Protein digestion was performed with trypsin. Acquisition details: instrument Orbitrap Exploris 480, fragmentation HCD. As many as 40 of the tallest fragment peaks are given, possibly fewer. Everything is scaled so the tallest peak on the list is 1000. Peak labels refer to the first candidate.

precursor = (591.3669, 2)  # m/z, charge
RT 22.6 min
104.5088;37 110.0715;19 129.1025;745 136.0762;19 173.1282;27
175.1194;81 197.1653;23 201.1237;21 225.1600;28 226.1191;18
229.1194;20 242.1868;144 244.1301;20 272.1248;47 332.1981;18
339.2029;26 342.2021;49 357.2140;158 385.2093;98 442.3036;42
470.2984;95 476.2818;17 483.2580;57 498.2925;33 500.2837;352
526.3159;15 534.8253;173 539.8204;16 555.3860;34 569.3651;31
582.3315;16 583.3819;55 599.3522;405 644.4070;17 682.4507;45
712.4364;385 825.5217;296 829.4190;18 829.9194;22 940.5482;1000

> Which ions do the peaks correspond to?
[(175.1194, "y1+ +R"), (500.2837, "y4+ +PVE"), (599.3522, "y5+ +V"), (712.4364, "y6+ +I"), (825.5217, "y7+ +L"), (940.5482, "y8+ +D"), (534.8253, "y9++ +K"), (242.1868, "b2+ +LK"), (357.2140, "b3+ +D"), (470.2984, "b4+ +L"), (583.3819, "b5+ +I"), (682.4507, "b6+ +V"), (483.2580, "y4-NH3+"), (582.3315, "y5-NH3+"), (526.3159, "y9-NH3++"), (225.1600, "b2-NH3+"), (339.2029, "b3-H2O+"), (442.3036, "a4+"), (555.3860, "a5+"), (201.1237, "int DL-CO"), (229.1194, "int DL"), (244.1301, "int KD"), (342.2021, "int DLI")]

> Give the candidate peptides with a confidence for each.
LKDLIVPVER
How sure: 90%
Alternative assignments: LKDIIVPVER - 10%

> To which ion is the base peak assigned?
m/z 940.5482 is labelled y8+, which refers to the last 8 residues (DLIVPVER), charge 1+.